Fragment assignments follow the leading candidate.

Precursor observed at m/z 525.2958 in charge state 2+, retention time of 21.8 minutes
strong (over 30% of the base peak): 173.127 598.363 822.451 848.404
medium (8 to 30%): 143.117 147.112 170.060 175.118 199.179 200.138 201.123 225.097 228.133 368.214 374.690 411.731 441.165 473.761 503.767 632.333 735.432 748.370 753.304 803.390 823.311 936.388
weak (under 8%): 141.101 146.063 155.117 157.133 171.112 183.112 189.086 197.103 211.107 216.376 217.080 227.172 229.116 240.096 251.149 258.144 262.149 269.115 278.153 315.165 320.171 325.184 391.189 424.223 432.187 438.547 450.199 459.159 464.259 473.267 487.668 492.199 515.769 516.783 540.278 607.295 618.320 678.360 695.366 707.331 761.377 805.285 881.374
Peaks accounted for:
* 175.12 = y1 +R
* 598.36 = y5
* 368.21 = y6++ +H
* 822.45 = y7 +S
* 411.73 = y7++
* 228.13 = b2 +NL
* 315.17 = b3 +S
* 211.11 = b2-NH3
* 200.14 = a2
* 516.78 = parent-NH3++
* 325.18 = PNI internal
Plausible peptides:
- NLSHPNIVR, probability 0.90
Chemical formula: C45H76N16O13; Calculated monoisotopic mass: 1048.5778 Da; Precursor error: -0.7 ppm; Share of listed intensity explained: 33%; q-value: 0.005; Neutral mass: 1048.577 Da; Stretches of unproven order: N1-L2, P5-V8

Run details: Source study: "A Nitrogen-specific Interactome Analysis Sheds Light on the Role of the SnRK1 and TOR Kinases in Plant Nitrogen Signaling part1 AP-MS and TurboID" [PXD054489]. The sample under study is from Arabidopsis thaliana. The study maps nitrogen-dependent interactomes of the SnRK1 and TOR kinase complexes in Arabidopsis PSB-D cell suspension cultures. Bait fusions were analysed by GSrhino affinity purification or TurboID proximity labeling, in triplicate, under 48 h nitrogen starvation or after 1 mM KNO3 repletion (15 min or 1 h), with wild-type or GFP-TurboID negative controls. The sample: strain: PSB-D cell culture; material: cell suspension culture cells. Protease: trypsin. Which instrument? Q Exactive.